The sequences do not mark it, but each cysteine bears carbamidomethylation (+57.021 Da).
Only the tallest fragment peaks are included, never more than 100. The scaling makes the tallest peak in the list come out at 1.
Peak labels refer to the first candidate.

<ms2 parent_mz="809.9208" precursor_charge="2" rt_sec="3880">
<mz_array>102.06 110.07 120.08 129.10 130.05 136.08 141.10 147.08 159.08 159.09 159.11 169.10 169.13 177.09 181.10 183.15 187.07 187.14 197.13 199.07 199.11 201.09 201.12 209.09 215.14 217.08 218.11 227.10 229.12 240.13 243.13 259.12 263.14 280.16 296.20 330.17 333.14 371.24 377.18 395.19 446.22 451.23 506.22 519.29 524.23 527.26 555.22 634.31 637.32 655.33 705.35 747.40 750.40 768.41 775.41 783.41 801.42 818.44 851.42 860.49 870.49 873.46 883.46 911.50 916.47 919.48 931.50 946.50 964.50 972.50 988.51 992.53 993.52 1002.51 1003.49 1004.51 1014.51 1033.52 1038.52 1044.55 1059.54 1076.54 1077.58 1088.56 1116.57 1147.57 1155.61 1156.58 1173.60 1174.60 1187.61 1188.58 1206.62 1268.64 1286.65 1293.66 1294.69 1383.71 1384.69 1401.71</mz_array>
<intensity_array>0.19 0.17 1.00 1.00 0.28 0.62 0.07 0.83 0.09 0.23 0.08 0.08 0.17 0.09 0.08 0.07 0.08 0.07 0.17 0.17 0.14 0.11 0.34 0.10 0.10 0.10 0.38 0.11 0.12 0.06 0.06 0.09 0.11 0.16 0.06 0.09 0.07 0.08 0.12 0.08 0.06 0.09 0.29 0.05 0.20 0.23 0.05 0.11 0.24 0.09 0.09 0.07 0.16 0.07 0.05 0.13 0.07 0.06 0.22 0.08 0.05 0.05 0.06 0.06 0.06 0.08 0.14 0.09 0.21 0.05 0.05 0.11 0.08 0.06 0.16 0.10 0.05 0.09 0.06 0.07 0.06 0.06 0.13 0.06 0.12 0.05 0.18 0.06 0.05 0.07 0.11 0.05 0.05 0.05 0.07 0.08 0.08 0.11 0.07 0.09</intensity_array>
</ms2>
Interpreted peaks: a1 = 102.06; y1-NH3 = 130.05; imm Y = 136.08; y1 = 147.08; a2 = 199.11; y2-NH3 = 201.09; b2-H2O = 209.09; y2 = 218.11; b2 = 227.10; int SEL = 330.17; y3 = 333.14; b4-H2O = 395.19; y4 = 446.22; int NYLD = 506.22; int LKNY = 519.29; b5-H2O = 524.23; b6-H2O = 637.32; b6 = 655.33; b7-H2O = 750.40; b7 = 768.41; y7 = 851.42; y8-H2O = 946.50; y8 = 964.50; b9-H2O = 992.53; b9-NH3 = 993.52; y9 = 1077.58; b10-H2O = 1155.61; b10-NH3 = 1156.58; b10 = 1173.60; b10 isotope = 1174.60; y10 = 1206.62; y11 = 1293.66; b12-H2O = 1383.71; b12-NH3 = 1384.69; b12 = 1401.71
Top hit: EPVSELLKNYLDAQ
Match confidence: high, 99%
Alternative assignments: -
Mods: none | Calculated mass: 1617.8250 Da | Share of listed intensity explained: 42% | Protein: Cathepsin D (Ctsd, P18242) | Protein positions: 65-78 | Organism: Mus musculus | Order taken from the database: E1-P2, K8-Y10

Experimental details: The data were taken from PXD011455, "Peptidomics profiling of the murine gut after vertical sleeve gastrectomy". The biological material was derived from Mus musculus. Recorded for this sample: extract: 80% acetonitrile supernatant, HLB solid phase extraction, reduced and alkylated peptides. Note that the peptides were measured with no protease digestion. Note that the instrument was Q Exactive.